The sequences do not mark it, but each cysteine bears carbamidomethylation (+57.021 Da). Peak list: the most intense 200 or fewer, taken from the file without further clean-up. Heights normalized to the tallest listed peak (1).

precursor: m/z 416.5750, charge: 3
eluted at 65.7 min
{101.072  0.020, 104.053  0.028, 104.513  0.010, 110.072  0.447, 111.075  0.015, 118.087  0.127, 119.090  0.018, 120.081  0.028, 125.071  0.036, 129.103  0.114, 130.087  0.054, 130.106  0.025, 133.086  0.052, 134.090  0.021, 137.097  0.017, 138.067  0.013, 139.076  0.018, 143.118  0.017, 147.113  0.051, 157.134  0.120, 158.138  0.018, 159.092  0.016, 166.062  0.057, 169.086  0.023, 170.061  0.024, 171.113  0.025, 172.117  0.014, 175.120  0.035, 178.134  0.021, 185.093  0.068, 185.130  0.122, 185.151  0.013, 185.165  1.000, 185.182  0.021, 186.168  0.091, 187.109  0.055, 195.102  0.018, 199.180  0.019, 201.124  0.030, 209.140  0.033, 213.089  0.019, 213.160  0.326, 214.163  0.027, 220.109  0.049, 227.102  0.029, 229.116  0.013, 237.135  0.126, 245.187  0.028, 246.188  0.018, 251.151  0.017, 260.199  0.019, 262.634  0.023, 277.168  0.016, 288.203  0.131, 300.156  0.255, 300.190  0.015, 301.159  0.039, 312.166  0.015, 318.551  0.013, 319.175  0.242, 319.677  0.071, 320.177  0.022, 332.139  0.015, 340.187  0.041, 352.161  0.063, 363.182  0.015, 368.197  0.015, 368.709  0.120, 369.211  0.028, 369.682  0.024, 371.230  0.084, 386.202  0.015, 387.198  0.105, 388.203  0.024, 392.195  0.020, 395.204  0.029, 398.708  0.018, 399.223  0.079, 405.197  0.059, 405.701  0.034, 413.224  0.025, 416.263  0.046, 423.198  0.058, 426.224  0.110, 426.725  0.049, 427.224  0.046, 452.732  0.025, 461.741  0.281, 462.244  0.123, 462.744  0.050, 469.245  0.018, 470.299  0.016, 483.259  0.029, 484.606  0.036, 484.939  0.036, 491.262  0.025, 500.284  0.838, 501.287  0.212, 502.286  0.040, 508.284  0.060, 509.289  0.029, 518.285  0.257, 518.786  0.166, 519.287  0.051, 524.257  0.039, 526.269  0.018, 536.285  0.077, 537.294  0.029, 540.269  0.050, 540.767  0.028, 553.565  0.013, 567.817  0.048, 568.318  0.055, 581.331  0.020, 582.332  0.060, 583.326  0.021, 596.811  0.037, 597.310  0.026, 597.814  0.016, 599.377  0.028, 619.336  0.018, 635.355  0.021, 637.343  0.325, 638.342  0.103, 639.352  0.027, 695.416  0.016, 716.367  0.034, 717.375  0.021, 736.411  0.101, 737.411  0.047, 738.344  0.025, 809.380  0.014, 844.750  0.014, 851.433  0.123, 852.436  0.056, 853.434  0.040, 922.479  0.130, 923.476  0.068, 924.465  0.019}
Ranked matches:
1. IVLADVHPDRL (very high)
PTMs: none | Molecular formula: C56H94N16O16 | Monoisotopic mass: 1246.7034 Da | Matched intensity: 72% | Cleavages seen: 8 of 10 | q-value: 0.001 | From protein: Enoyl reductase (ER) domain-containing protein (AXG93_2528s2020, A0A176WPT1) | Protein's organism: Marchantia polymorpha | Neutral mass: 1246.703 Da | Order not shown by the fragments: P8-D9, R10-L11
Matched peaks:
a2	185.165
y4	500.284
imm(H)	110.072
b2	213.160
y5	637.343
y8++	461.741
y9++	518.285
internal LAD	300.156
y5++	319.175
y4 isotope	501.287
y9++ isotope	518.786
y2	288.203
y8	922.479
internal VH	237.135
y7	851.433
y8++ isotope	462.244
internal LA	185.130
y6++	368.709
internal LA-CO	157.134
y7++	426.224
y5 isotope	638.342
y6	736.411
a2 isotope	186.168
internal VLAD	399.223
y5++ isotope	319.677
internal PD-CO	185.093
y8 isotope	923.476
internal DVH	352.161
internal ADVH	423.198
y7 isotope	852.436
y10++ isotope	568.318
y9++ 2nd isotope	519.287
y8++ 2nd isotope	462.744
y7++ isotope	426.725
y10++	567.817
y6 isotope	737.411
y7++ 2nd isotope	427.224
y7 2nd isotope	853.434
y4 2nd isotope	502.286
internal LAD isotope	301.159
internal VH-CO	209.140
y4-NH3	483.259
y6++ isotope	369.211
b2 isotope	214.163
y8-H2O++	452.732
y5++ 2nd isotope	320.177
internal PD	213.089
internal LA-CO isotope	158.138
y5-H2O	619.336
y3-NH3	386.202
imm(H) isotope	111.075

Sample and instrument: The sample material stems from Marchantia polymorpha. The study sets up miniTurbo-based proximity biotin labelling in the liverwort Marchantia polymorpha, using the plasma membrane SNARE proteins MpSYP12A and MpSYP13B as baits. Streptavidin pulldowns are compared with a Myc co-immunoprecipitation approach to identify candidate interactors of each SNARE. The digesting enzyme was trypsin. The fragmentation method was HCD, and the measurements were made on Q Exactive.